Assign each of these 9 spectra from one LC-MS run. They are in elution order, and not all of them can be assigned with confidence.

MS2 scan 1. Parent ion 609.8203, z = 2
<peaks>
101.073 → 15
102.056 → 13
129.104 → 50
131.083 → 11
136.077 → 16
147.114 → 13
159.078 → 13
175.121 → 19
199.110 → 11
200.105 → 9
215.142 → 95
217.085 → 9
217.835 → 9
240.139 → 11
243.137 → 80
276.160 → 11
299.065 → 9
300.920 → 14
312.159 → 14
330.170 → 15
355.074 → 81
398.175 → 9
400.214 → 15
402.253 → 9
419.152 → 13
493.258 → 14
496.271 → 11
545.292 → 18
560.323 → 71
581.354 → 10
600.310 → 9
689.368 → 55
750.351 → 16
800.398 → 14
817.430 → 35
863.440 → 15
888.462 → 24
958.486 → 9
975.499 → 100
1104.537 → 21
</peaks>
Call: IESAQEGTNIR selected as M+1
Match probability: 99%
Calculated mass: 1216.6048 Da
Taxon: Carnobacterium divergens
Measured neutral mass: 1217.626 Da (M+1 peak)
Labelled peaks: 175.121 is y1+; 402.253 is y3+; 560.323 is y5+; 689.368 is y6+; 817.430 is y7+; 888.462 is y8+; 975.499 is y9+; 1104.537 is y10+; 243.137 is b2+; 330.170 is b3+; 800.398 is y7-NH3+; 400.214 is y7-H2O++; 312.159 is b3-H2O+; 215.142 is a2+; 600.310 is precursor-H2O++; 131.083 is internal-SA-CO; 159.078 is internal-SA; 200.105 is internal-AQ; 217.085 is internal-ES; 101.073 is immonium Q; 102.056 is immonium E

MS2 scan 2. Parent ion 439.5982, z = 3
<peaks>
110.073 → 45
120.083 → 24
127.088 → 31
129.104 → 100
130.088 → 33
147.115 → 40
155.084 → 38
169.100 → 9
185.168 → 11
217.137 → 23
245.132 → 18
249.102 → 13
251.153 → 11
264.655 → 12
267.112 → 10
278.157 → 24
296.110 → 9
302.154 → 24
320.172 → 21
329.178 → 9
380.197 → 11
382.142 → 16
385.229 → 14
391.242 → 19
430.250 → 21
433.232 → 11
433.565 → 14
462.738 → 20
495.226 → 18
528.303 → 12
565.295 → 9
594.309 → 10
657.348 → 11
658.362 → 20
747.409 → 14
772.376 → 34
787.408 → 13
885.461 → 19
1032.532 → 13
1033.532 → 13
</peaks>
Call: LVDLKGETIATR selected as M+1
Match probability: 60%
Next best: something unlisted [40%]
Measured neutral mass: 1315.773 Da (M+1 peak)
Labelled peaks: 747.409 is y7+; 185.168 is a2+

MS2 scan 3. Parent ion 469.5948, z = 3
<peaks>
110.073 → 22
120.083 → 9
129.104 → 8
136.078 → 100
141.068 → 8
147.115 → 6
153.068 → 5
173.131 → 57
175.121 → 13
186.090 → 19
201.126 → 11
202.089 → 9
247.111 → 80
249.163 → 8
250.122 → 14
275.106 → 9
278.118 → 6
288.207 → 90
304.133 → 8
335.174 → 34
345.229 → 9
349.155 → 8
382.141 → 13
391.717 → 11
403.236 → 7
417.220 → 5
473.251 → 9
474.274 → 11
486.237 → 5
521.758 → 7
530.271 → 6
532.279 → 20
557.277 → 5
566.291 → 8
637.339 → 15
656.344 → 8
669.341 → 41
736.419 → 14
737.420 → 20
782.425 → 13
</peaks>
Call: KNQDVALYEIGR selected as M+1
Match probability: 90%
Calculated mass: 1404.7361 Da
Taxon: Carnobacterium divergens
Measured neutral mass: 1405.763 Da (M+1 peak)
Labelled peaks: 175.121 is y1+; 345.229 is y3+; 474.274 is y4+; 637.339 is y5+; 486.237 is b4+; 656.344 is b6+; 136.078 is immonium Y

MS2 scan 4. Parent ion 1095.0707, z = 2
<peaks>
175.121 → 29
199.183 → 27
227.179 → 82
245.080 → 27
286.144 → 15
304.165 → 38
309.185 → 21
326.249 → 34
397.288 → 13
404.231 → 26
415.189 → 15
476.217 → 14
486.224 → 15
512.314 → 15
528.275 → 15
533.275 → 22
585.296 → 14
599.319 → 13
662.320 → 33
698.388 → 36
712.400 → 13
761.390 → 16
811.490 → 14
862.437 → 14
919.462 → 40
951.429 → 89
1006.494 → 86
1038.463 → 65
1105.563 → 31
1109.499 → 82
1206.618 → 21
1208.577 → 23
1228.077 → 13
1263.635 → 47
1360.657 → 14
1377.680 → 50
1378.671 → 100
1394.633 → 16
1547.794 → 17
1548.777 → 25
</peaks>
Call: ILVADEGINGTVSGTVEETQR selected as M+1
Match probability: 70%
Next best: ILVADEGIN[+0.9840]GTVSGTVEETQR [15%]; something unlisted [15%]
Either deamidation, or the instrument picked a heavier isotope.
Taxon: Carnobacterium divergens
Measured neutral mass: 2188.127 Da (M+1 peak)
Labelled peaks (best match): 175.121 is y1+; 404.231 is y3+; 533.275 is y4+; 662.320 is y5+; 761.390 is y6+; 862.437 is y7+; 919.462 is y8+; 1006.494 is y9+; 1105.563 is y10+; 1206.618 is y11+; 1263.635 is y12+; 1377.680 is y13+; 1547.794 is y15+; 227.179 is b2+; 326.249 is b3+; 397.288 is b4+; 512.314 is b5+; 698.388 is b7+; 1360.657 is y13-NH3+; 199.183 is a2+; 245.080 is internal-DE; 286.144 is internal-VAD; 415.189 is internal-VADE

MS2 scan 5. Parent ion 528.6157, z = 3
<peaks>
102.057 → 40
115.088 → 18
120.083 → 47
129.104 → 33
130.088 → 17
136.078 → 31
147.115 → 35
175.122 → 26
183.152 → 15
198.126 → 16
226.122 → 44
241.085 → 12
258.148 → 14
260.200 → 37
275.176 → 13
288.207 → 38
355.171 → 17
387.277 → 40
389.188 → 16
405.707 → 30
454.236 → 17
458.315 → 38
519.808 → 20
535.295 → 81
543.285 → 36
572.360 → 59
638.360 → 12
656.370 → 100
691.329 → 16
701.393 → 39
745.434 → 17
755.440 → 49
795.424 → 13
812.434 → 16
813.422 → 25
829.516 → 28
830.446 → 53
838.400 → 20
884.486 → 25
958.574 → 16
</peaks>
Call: YIHNYFPIPYQK selected as M+1
Match probability: 90%
Calculated mass: 1581.7980 Da
Measured neutral mass: 1582.825 Da (M+1 peak)
Labelled peaks: 147.115 is y1+; 275.176 is y2+; 535.295 is y4+; 745.434 is y6+; 691.329 is b5+; 838.400 is b6+; 129.104 is y1-H2O+; 130.088 is y1-NH3+; 258.148 is y2-NH3+; 389.188 is internal-PYQ; 120.083 is immonium F; 136.078 is immonium Y

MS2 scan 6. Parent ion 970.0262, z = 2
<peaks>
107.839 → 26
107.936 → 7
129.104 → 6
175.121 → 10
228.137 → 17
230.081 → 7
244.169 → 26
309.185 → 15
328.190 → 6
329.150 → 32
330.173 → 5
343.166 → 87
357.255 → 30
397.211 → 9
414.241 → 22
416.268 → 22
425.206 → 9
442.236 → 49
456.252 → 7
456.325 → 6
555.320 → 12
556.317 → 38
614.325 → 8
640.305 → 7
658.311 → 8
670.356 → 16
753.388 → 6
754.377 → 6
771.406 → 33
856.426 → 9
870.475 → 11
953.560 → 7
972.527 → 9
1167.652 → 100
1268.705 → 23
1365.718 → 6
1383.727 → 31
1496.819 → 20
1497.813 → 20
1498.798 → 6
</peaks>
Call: INDVLDTPVTVTNPSQPK selected as M+1
Match probability: 99%
Calculated mass: 1937.0106 Da
Taxon: Carnobacterium divergens
Measured neutral mass: 1938.038 Da (M+1 peak)
Labelled peaks: 244.169 is y2+; 556.317 is y5+; 670.356 is y6+; 771.406 is y7+; 870.475 is y8+; 1167.652 is y11+; 1268.705 is y12+; 1383.727 is y13+; 1496.819 is y14+; 228.137 is b2+; 343.166 is b3+; 442.236 is b4+; 555.320 is b5+; 129.104 is y1-H2O+; 754.377 is y7-NH3+; 1365.718 is y13-H2O+; 425.206 is b4-NH3+; 753.388 is b7-H2O+; 414.241 is a4+; 230.081 is internal-ND; 328.190 is internal-DVL; 329.150 is internal-NDV; 330.173 is internal-LDT; 1497.813 is y14+ 13C

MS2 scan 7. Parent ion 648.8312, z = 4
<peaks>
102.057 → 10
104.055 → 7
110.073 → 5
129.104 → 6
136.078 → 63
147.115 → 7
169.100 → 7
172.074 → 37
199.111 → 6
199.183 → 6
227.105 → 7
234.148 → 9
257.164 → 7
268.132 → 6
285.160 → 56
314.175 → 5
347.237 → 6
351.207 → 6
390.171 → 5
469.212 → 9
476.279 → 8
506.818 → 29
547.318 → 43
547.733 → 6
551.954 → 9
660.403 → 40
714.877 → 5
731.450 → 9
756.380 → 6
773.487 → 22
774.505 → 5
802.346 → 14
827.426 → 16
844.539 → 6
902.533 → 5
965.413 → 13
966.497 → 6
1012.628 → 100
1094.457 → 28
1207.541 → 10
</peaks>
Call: no reliable match
Measured neutral mass: 2591.296 Da

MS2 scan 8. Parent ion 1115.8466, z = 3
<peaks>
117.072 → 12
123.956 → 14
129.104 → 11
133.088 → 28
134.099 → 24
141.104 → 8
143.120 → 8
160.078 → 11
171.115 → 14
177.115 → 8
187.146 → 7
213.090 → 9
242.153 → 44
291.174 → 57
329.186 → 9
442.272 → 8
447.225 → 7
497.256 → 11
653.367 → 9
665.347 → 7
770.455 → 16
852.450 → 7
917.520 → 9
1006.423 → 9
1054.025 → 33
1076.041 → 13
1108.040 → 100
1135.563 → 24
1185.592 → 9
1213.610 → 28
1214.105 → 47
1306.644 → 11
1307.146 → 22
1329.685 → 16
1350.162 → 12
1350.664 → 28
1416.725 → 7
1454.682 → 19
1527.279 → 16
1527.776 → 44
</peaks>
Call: C[+57.0215]M[+15.9949]DHYLAVEETPDFGFSPDAEFPIINGEK selected as M+1
Match probability: 55%
Next best: something unlisted [45%]
Measured neutral mass: 3344.518 Da (M+1 peak)
Labelled peaks: 447.225 is y4+; 770.455 is y7+; 917.520 is y8+; 1329.685 is y12+; 665.347 is y12++; 1416.725 is y13+; 1006.423 is b8+; 129.104 is y1-H2O+

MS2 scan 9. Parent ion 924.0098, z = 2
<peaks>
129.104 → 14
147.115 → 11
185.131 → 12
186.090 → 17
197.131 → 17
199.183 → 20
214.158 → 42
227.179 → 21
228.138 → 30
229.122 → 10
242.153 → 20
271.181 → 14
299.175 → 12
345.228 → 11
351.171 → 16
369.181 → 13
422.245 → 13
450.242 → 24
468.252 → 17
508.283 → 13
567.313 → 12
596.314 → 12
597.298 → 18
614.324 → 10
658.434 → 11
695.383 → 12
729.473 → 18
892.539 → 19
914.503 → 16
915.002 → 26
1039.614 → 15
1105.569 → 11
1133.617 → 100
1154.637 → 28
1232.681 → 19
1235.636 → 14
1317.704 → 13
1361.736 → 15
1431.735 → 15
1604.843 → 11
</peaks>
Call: QIGSVEVPQEAFMAVLK selected as M+1
Match probability: 90%
Calculated mass: 1844.9706 Da
Taxon: Carnobacterium divergens
Measured neutral mass: 1846.005 Da (M+1 peak)
Labelled peaks: 147.115 is y1+; 1133.617 is y10+; 567.313 is y10++; 1232.681 is y11+; 1361.736 is y12+; 1604.843 is y15+; 242.153 is b2+; 299.175 is b3+; 614.324 is b6+; 129.104 is y1-H2O+; 369.181 is b4-NH3+; 468.252 is b5-NH3+; 596.314 is b6-H2O+; 597.298 is b6-NH3+; 695.383 is b7-H2O+; 214.158 is a2+; 271.181 is a3+; 914.503 is precursor-H2O++; 197.131 is internal-VP; 229.122 is internal-VE; 915.002 is precursor-H2O++ 13C

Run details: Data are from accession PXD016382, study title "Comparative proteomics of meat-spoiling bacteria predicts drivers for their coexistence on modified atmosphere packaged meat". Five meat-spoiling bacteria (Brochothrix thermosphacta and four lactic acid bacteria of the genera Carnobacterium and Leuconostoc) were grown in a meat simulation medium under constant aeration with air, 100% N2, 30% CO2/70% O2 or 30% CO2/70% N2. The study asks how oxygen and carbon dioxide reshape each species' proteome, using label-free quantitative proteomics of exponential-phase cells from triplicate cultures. Sample conditions: material: bacterial cells; medium: meat simulation medium; time: exponential growth phase. The protease here was trypsin. The measurements used Q Exactive HF-X as the mass spectrometer and HCD for fragmentation.